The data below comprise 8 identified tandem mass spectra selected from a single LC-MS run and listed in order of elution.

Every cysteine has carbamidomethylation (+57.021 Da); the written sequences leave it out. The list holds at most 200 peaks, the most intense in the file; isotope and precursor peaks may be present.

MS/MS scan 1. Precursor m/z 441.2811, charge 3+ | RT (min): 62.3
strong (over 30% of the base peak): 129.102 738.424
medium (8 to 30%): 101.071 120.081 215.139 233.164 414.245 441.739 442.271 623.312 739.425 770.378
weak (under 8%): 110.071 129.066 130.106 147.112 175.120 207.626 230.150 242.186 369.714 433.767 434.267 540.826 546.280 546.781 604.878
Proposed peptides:
#1 LKLTKPGAVPAAR | confident
Modified residues: none; Elemental formula: C60H108N18O15; Monoisotopic mass: 1320.8242 Da; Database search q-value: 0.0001; Organism: Pseudomonas putida
Assignments:
y1 175.120
y4 414.245
y4 2+ 207.626
y8 738.424
y8 2+ 369.714
y9 2+ 433.767
y11 2+ 540.826
y12 2+ 604.878
b2 242.186
y9 2+ isotope 434.267
y8 isotope 739.425

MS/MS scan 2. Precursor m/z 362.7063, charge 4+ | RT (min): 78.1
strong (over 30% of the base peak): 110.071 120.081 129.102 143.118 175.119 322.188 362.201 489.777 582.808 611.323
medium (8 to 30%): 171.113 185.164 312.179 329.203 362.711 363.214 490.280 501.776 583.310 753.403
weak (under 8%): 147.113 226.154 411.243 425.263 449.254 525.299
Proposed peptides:
#1 IGIDAPKDVQVHR | confident
Modified residues: none; Elemental formula: C63H106N20O19; Monoisotopic mass: 1446.7943 Da; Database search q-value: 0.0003; Organism: Pseudomonas putida
Assignments:
y1 175.119
y2 312.179
y3 411.243
y6 753.403
y8 2+ 489.777
y9 2+ 525.299
y10 2+ 582.808
b2 171.113
a2 143.118
int(PK) 226.154
immonium H 110.071
y8 2+ isotope 490.280
y10 2+ isotope 583.310

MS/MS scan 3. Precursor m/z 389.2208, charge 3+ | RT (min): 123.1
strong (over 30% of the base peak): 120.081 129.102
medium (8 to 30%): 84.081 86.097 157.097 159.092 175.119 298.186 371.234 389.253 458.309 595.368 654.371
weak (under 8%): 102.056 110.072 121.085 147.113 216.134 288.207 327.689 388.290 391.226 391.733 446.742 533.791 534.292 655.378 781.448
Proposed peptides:
#1 VGVEWHAVLR | confident
Modified residues: none; Elemental formula: C54H84N16O13; Monoisotopic mass: 1164.6404 Da; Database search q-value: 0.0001; Organism: Pseudomonas putida
Assignments:
y1 175.119
y2 288.207
y4 458.309
y5 595.368
y5 2+ 298.186
y6 781.448
y6 2+ 391.226
y9 2+ 533.791
b2 157.097
y7-H2O 2+ 446.742
a2 129.102
immonium L/I 86.097
immonium E 102.056
immonium H 110.072
immonium W 159.092
y9 2+ isotope 534.292

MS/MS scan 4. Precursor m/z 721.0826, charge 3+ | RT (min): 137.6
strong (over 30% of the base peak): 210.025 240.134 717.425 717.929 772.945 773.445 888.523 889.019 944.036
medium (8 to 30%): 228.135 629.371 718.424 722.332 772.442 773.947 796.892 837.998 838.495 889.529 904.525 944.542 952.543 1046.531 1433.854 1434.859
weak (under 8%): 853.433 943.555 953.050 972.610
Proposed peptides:
#1 GTVQTIQPLNHGELKLTLAK | probable
Modified residues: none; Elemental formula: C96H165N27O29; Monoisotopic mass: 2160.2267 Da; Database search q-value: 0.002; Organism: Pseudomonas putida
Assignments:
y9 972.610
y13 1433.854
y13 2+ 717.425
y15 2+ 837.998
y16 2+ 888.523
y17 2+ 952.543
y14-H2O 2+ 772.442
y14-NH3 2+ 772.945
y17-H2O 2+ 943.555
y17-NH3 2+ 944.036
b3-H2O 240.134
int(VQ) 228.135
y13 2+ isotope 717.929
y13 2+ 2nd isotope 718.424
y14-NH3 2+ isotope 773.445
y14-NH3 2+ 2nd isotope 773.947
y15 2+ isotope 838.495
y16 2+ isotope 889.019
y17-NH3 2+ isotope 944.542
y17 2+ isotope 953.050
y13 isotope 1434.859

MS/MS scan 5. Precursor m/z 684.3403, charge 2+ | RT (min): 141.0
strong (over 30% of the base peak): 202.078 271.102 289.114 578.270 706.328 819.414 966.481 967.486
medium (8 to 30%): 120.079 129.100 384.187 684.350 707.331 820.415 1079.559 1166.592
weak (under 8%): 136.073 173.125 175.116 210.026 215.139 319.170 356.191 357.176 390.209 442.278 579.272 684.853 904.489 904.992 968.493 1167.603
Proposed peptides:
#1 SNSIFLQGMAGSR | confident
Modified residues: none; Elemental formula: C57H94N18O19S; Monoisotopic mass: 1366.6663 Da; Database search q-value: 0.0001; Organism: Pseudomonas putida
Assignments:
y1 175.116
y3 319.170
y4 390.209
y6 578.270
y7 706.328
y8 819.414
y9 966.481
y10 1079.559
y11 1166.592
b2 202.078
b3 289.114
b3-H2O 271.102
b4-H2O 384.187
immonium F 120.079
y6 isotope 579.272
y7 isotope 707.331
y8 isotope 820.415
y9 isotope 967.486
y9 2nd isotope 968.493
y11 isotope 1167.603

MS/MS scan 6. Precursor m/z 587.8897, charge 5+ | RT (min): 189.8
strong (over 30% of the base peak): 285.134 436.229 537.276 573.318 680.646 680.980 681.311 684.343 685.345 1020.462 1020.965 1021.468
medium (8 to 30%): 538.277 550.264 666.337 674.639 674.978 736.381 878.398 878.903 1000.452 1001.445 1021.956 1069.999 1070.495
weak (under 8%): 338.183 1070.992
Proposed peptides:
#1 FHTTDYFKPSRPFNADDVLFTFNR | probable
Modified residues: none; Elemental formula: C137H191N35O38; Monoisotopic mass: 2934.4089 Da; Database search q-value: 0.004; Organism: Pseudomonas putida
Assignments:
y3 436.229
y4 537.276
y5 684.343
b2 285.134
b17 2+ 1020.462
b17 3+ 680.646
b18 2+ 1069.999
y5-H2O 666.337
y4 isotope 538.277
b17 3+ isotope 680.980
b17 3+ 2nd isotope 681.311
y5 isotope 685.345
b17 2+ isotope 1020.965
b17 2+ 2nd isotope 1021.468
b18 2+ isotope 1070.495
b18 2+ 2nd isotope 1070.992

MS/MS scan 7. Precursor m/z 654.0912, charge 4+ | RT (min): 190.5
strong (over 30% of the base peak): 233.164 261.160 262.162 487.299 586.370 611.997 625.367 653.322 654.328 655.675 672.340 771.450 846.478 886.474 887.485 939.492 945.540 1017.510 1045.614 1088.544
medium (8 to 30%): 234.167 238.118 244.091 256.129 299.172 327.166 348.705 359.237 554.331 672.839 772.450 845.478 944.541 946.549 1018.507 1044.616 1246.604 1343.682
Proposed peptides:
#1 QAVIAAAAGADFIAPSAAMDGQVQAIR | confident
Modified residues: none; Elemental formula: C113H185N33O36S; Monoisotopic mass: 2612.3381 Da; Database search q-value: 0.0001; Organism: Pseudomonas putida
Assignments:
y3 359.237
y4 487.299
y5 586.370
y7 771.450
y8 886.474
y9 1017.510
y10 1088.544
y12 1246.604
y13 1343.682
y13 2+ 672.340
b3 299.172
b6 554.331
b7 625.367
b11 939.492
int(FI-CO) 233.164
int(APS-H2O) 238.118
int(GAD) 244.091
int(APS) 256.129
int(FI) 261.160
int(APSA) 327.166
int(FI-CO) isotope 234.167
y13 2+ isotope 672.839
y7 isotope 772.450
y8 isotope 887.485
y9 isotope 1018.507

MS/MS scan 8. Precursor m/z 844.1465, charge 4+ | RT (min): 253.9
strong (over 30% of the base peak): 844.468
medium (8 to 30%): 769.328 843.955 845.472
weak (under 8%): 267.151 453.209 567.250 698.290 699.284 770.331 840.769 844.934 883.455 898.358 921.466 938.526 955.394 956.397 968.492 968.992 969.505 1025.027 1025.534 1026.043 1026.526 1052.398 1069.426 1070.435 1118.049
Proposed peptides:
#1 VLDGYDSLMTTNLLHGFLWQNGEAMNYDR | probable
Modified residues: none; Elemental formula: C149H221N39O47S2; Monoisotopic mass: 3372.5543 Da; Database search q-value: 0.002; Organism: Pseudomonas putida
Assignments:
y3 453.209
y4 567.250
y5 698.290
y6 769.328
y7 898.358
y8 955.394
y9 1069.426
y9-NH3 1052.398
y6 isotope 770.331
y8 isotope 956.397
y9 isotope 1070.435

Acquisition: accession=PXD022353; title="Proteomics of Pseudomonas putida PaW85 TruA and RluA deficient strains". Source species: Pseudomonas putida KT2440. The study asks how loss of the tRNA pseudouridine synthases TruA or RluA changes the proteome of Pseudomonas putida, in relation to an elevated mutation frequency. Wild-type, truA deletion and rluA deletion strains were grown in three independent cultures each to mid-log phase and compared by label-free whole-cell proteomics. The protease here was trypsin. The instrument used was LTQ Orbitrap XL.